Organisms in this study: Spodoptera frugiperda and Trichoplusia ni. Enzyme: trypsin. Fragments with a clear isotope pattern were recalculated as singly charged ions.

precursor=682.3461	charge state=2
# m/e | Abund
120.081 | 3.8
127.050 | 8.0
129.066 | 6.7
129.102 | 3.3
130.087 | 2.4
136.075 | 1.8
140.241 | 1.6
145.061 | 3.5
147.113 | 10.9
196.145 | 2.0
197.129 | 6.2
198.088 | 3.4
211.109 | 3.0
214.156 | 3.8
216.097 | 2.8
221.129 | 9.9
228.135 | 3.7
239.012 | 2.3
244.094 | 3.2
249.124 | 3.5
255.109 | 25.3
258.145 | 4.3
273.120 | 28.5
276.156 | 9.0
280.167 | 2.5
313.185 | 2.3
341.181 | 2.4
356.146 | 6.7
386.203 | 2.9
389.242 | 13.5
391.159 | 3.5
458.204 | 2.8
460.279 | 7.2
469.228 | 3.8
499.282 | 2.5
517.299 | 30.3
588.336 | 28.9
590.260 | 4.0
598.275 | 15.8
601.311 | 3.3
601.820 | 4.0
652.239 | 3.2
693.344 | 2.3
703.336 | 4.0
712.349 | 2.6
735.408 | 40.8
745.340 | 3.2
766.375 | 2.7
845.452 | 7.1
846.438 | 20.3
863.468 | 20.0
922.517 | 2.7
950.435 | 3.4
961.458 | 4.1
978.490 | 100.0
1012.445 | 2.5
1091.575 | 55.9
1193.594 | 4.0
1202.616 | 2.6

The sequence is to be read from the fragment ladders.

With m/z 682.3461 and charge 2+, the precursor has a neutral mass of 1362.678 Da.

y series read C-terminus first; origin at water plus a proton (19.018):
y1 147.113: +128.095 = K
y2 276.156: +129.043 = E
y3 389.242: +113.086 = L/I
y4 460.279: +71.037 = A
y5 517.299: +57.020 = G
y6 588.336: +71.037 = A
y7 735.408: +147.072 = F
y8 863.468: +128.060 = Q
y9 978.490: +115.022 = D
y10 1091.575: +113.085 = L/I
Subtract the last y ion from the whole peptide (MH+): 272.11 = a gap, left open

Here is the b series, read from the N-terminus and starting from a proton (1.007):
b2 145.061: +144.054 = possibly G + S
b3 273.120: +128.059 = Q
b4 386.203: +113.083 = L/I

That gives <gap 144.054>QLDQFAGALEK; these steps do not settle the rest. Read L as L or I.

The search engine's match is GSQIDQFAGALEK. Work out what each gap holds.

144.054 = GS (calculated 144.053)
Calculated mass 1362.678 Da; observed 1362.678 Da.

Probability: 0.99
Fragment assignments:
y(9)	978.490
y(10)	1091.575
y(7)	735.408
y(5)	517.299
y(6)	588.336
b(3)	273.120
b(3)-18	255.109
y(8)-17	846.438
y(8)	863.468
y(3)	389.242
y(1)	147.113
y(2)	276.156
b(2)-18	127.050
y(4)	460.279
y(8)-18	845.452
AG internal	129.066
y(2)-18	258.145
y(9)-17	961.458
imm F	120.081
DQF internal	391.159
b(2)	145.061
SQ-18 internal	198.088
y(1)-18	129.102
y(11)-18^2	601.311
DQ internal	244.094
b(4)	386.203
SQ internal	216.097
y(11)-17	1202.616
y(1)-17	130.087
AGAL internal	313.185